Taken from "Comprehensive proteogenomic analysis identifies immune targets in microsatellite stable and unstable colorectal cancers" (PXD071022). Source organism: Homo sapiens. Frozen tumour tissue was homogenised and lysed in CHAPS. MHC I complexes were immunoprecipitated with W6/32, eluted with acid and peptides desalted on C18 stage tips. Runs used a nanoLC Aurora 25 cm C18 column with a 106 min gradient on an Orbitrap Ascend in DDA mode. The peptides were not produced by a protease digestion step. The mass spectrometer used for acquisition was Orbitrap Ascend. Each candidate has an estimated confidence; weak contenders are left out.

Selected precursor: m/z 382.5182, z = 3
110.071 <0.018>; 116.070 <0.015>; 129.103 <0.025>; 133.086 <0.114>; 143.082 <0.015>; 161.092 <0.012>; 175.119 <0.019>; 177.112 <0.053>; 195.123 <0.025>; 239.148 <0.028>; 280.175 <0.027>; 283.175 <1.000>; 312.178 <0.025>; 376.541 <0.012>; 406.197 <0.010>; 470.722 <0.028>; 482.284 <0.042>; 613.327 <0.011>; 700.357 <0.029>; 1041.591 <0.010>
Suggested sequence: STQESMGLHR
Reliability: 90%
Calculated monoisotopic mass: 1144.5295 Da; Error: +2.8 ppm; Matched intensity: 13%; Backbone bonds with an ion: 5 of 9; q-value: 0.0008; Observed mass: 1144.533 Da
Fragment matches: H immonium (110.071), a(2) (161.092), y(1) (175.119), y(2) (312.178), y(7)-H2O^2+ (406.197), y(8)-NH3^2+ (470.722), y(4) (482.284), y(5) (613.327), y(6) (700.357)